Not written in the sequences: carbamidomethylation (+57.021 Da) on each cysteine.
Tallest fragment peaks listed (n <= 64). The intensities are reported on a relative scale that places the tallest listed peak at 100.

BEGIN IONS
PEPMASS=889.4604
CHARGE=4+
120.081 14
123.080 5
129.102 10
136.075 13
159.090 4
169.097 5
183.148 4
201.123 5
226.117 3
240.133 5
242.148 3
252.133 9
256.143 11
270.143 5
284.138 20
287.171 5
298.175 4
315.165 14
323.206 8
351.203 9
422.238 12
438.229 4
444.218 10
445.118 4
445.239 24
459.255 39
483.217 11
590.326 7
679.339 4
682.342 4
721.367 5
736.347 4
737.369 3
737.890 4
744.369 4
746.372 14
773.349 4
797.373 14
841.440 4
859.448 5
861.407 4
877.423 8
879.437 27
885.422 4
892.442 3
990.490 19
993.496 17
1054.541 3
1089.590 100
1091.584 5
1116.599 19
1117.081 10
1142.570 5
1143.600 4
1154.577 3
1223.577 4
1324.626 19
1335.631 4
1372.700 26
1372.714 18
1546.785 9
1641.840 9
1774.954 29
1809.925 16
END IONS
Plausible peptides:
  VSGAPAAQDPVTETPGPVAPAPATPWPLSSFVPSQK - 90%
Mods: none
Error: +0.9 ppm
Intensity explained: 60%
Observed mass: 3553.812 Da
Assigned peaks: 459.255 = y4 | 879.437 = y8 | 1089.590 = y10 | 1372.714 = y12 | 1641.840 = y15 | 1809.925 = y17 | 315.165 = b4 | 682.342 = b8 | 797.373 = b9 | 993.496 = b11 | 1223.577 = b13 | 1324.626 = b14 | 129.102 = y1-H2O | 169.097 = b2-H2O | 226.117 = b3-H2O | 287.171 = a4 | 201.123 = int. VT | 240.133 = int. APA | 252.133 = int. PGP | 256.143 = int. PW-CO | 270.143 = int. PAT | 284.138 = int. PW | 298.175 = int. PVT | 351.203 = int. PGPV | 422.238 = int. PGPVA | 438.229 = int. PAPAT | 483.217 = int. PAAQD | 120.081 = Imm-F | 159.090 = Imm-W

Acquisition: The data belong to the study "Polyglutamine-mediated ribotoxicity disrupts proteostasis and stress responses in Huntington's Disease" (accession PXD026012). Species in the dataset: Homo sapiens and Mus musculus. Recorded for this sample: method: HCD, Orbitrap MS/MS peak list (MaxQuant). Proteolysis was carried out with trypsin. Peaks come from MaxQuant's processed lists, in which most multiply charged fragments are given as 1+.